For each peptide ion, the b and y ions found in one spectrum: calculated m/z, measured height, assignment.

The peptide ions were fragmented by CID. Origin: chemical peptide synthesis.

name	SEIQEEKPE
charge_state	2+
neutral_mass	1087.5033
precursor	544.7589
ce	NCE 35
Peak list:
217.082 / 46.00 [b2]
245.113 / 79.00 [y2]
330.166 / 33.01 [b3]
373.208 / 50.00 [y3]
380.180 / 8.00 [y6^2+]
422.706 / 1.00 [b7^2+]
436.722 / 100.00 [y7^2+]
458.225 / 25.00 [b4]
471.232 / 12.00 [b8^2+]
501.243 / 5.00 [y8^2+]
502.251 / 45.00 [y4]
587.267 / 27.00 [b5]
631.293 / 66.99 [y5]
716.310 / 58.98 [b6]
759.352 / 71.00 [y6]
844.405 / 64.01 [b7]
872.436 / 47.00 [y7]

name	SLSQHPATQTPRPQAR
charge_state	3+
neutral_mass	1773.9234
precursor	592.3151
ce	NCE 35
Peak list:
201.123 / 1.00 [b2]
236.137 / 2.00 [y4^2+]
362.714 / 1.00 [y6^2+]
471.267 / 2.00 [y4]
477.267 / 2.00 [y8^2+]
526.262 / 30.00 [b10^2+]
527.791 / 5.00 [y9^2+]
553.273 / 12.00 [b5]
563.310 / 8.00 [y10^2+]
574.788 / 9.00 [b11^2+]
611.836 / 100.00 [y11^2+]
650.326 / 2.00 [b6]
680.366 / 34.01 [y12^2+]
701.365 / 1.00 [b13^2+]
721.363 / 1.00 [b7]
744.395 / 4.00 [y13^2+]
765.395 / 1.00 [b14^2+]
787.911 / 20.00 [y14^2+]
800.913 / 1.00 [b15^2+]

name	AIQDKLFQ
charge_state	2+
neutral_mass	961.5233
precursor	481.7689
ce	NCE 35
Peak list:
147.076 / 10.00 [y1]
185.128 / 28.00 [b2]
294.145 / 18.99 [y2]
313.187 / 13.00 [b3]
389.708 / 100.00 [y6^2+]
407.229 / 5.00 [y3]
408.734 / 2.00 [b7^2+]
428.214 / 4.00 [b4]
446.250 / 11.00 [y7^2+]
535.324 / 5.00 [y4]
556.309 / 6.00 [b5]
650.351 / 40.99 [y5]
669.393 / 15.00 [b6]
778.409 / 98.00 [y6]
816.461 / 39.99 [b7]

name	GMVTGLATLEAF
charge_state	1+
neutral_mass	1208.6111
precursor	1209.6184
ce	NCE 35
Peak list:
559.291 / 3.00 [b6]
630.328 / 9.00 [b7]
651.335 / 3.00 [y6]
731.376 / 11.00 [b8]
764.419 / 2.00 [y7]
821.440 / 3.00 [y8]
844.460 / 30.00 [b9]
922.488 / 5.00 [y9]
973.502 / 50.98 [b10]
1021.556 / 2.00 [y10]
1044.539 / 100.00 [b11]

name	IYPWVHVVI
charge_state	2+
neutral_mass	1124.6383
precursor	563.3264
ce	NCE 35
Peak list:
277.155 / 24.00 [b2]
374.207 / 3.00 [b3]
398.711 / 2.00 [b6^2+]
425.253 / 100.00 [y7^2+]
448.245 / 3.00 [b7^2+]
467.298 / 5.00 [y4]
497.779 / 47.00 [b8^2+]
506.784 / 18.01 [y8^2+]
659.355 / 2.00 [b5]
752.445 / 4.00 [y6]
796.414 / 1.00 [b6]
849.498 / 77.00 [y7]
895.482 / 4.00 [b7]
994.551 / 12.00 [b8]

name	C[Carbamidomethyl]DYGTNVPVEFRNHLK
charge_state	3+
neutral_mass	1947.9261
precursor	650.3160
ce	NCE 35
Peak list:
260.197 / 2.00 [y2]
276.065 / 17.00 [b2]
334.204 / 2.00 [y5^2+]
397.256 / 2.00 [y3]
407.738 / 4.00 [y6^2+]
439.128 / 18.99 [b3]
472.259 / 12.00 [y7^2+]
496.150 / 6.00 [b4]
511.299 / 2.00 [y4]
521.793 / 11.00 [y8^2+]
570.320 / 38.99 [y9^2+]
597.197 / 8.00 [b5]
619.854 / 13.00 [y10^2+]
667.400 / 1.00 [y5]
676.875 / 27.00 [y11^2+]
711.240 / 2.00 [b6]
719.825 / 5.00 [b12^2+]
727.399 / 27.00 [y12^2+]
755.910 / 100.00 [y13^2+]
776.846 / 3.00 [b13^2+]
810.309 / 9.00 [b7]
814.468 / 7.00 [y6]
837.442 / 72.02 [y14^2+]
845.376 / 3.00 [b14^2+]
894.955 / 15.00 [y15^2+]
901.918 / 5.00 [b15^2+]
907.361 / 2.00 [b8]
943.511 / 3.00 [y7]
1042.579 / 2.00 [y8]
1135.472 / 2.00 [b10]
1139.632 / 5.00 [y9]

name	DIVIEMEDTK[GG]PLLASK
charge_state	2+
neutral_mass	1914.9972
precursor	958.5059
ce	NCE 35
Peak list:
305.182 / 11.00 [y3]
328.187 / 13.00 [b3]
418.266 / 12.00 [y4]
441.271 / 8.00 [b4]
486.298 / 5.00 [y8^2+]
531.350 / 5.00 [y5]
570.313 / 22.00 [b5]
608.333 / 6.00 [y10^2+]
628.403 / 100.00 [y6]
673.853 / 9.00 [y11^2+]
693.334 / 8.00 [b11^2+]
701.354 / 17.00 [b6]
738.374 / 21.00 [y12^2+]
749.877 / 4.00 [b12^2+]
794.916 / 39.99 [y13^2+]
806.419 / 6.00 [b13^2+]
830.396 / 27.00 [b7]
841.937 / 10.00 [b14^2+]
844.450 / 18.01 [y14^2+]
870.541 / 30.00 [y7]
885.453 / 14.00 [b15^2+]
900.992 / 18.99 [y15^2+]
945.423 / 18.01 [b8]
971.588 / 25.00 [y8]
1046.471 / 25.00 [b9]
1086.615 / 41.99 [y9]
1215.658 / 32.01 [y10]
1288.609 / 29.00 [b10]
1346.698 / 37.01 [y11]
1385.662 / 9.00 [b11]
1475.741 / 30.00 [y12]
1498.746 / 7.00 [b12]
1588.825 / 5.00 [y13]
1611.830 / 18.01 [b13]
1682.867 / 6.00 [b14]
1687.894 / 2.00 [y14]
1769.899 / 5.00 [b15]

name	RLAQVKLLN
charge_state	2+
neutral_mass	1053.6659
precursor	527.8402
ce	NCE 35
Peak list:
246.145 / 13.00 [y2]
270.192 / 4.00 [b2]
341.230 / 16.00 [b3]
348.729 / 5.00 [b6^2+]
357.729 / 3.00 [y6^2+]
359.229 / 4.00 [y3]
405.271 / 75.00 [b7^2+]
449.790 / 3.00 [y8^2+]
461.813 / 100.00 [b8^2+]
469.288 / 22.00 [b4]
487.324 / 13.00 [y4]
568.357 / 68.99 [b5]
586.392 / 10.00 [y5]
696.452 / 50.00 [b6]
714.451 / 2.00 [y6]
785.488 / 1.00 [y7]
809.536 / 33.01 [b7]
898.572 / 4.00 [y8]
922.620 / 5.00 [b8]

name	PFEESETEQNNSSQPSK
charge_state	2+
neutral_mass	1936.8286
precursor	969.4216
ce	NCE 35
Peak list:
331.198 / 89.01 [y3]
374.171 / 18.99 [b3]
459.256 / 10.00 [y4]
503.214 / 40.99 [b4]
546.288 / 18.01 [y5]
590.246 / 11.00 [b5]
633.320 / 35.01 [y6]
719.288 / 27.00 [b6]
747.363 / 36.01 [y7]
782.840 / 1.00 [y14^2+]
820.336 / 20.00 [b7]
847.361 / 8.00 [y15^2+]
861.406 / 71.00 [y8]
920.895 / 7.00 [y16^2+]
949.379 / 37.01 [b8]
989.465 / 56.98 [y9]
1077.437 / 32.01 [b9]
1118.507 / 58.01 [y10]
1191.480 / 16.00 [b10]
1219.555 / 100.00 [y11]
1305.523 / 17.00 [b11]
1348.598 / 33.01 [y12]
1392.555 / 12.00 [b12]
1435.630 / 62.01 [y13]
1479.587 / 12.00 [b13]
1564.672 / 20.00 [y14]
1607.646 / 91.99 [b14]
1693.715 / 11.00 [y15]
1791.730 / 4.00 [b16]

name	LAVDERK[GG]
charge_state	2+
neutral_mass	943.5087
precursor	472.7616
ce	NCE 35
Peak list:
185.128 / 24.00 [b2]
261.156 / 11.00 [y1]
284.197 / 14.00 [b3]
331.167 / 4.00 [y4^2+]
380.701 / 100.00 [y5^2+]
399.224 / 41.99 [b4]
416.220 / 79.00 [y6^2+]
417.257 / 30.00 [y2]
528.266 / 10.00 [b5]
546.299 / 37.99 [y3]
661.326 / 72.02 [y4]
684.367 / 32.01 [b6]
760.395 / 79.00 [y5]
831.432 / 15.00 [y6]